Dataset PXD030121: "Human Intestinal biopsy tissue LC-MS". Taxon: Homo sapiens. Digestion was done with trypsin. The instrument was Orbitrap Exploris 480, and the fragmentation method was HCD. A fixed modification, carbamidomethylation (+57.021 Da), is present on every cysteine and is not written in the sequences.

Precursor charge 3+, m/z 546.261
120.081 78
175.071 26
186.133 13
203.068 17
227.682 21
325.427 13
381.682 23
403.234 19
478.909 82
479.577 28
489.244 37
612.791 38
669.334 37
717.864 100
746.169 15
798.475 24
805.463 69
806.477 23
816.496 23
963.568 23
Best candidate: no reliable match
Precursor neutral mass: 1635.761 Da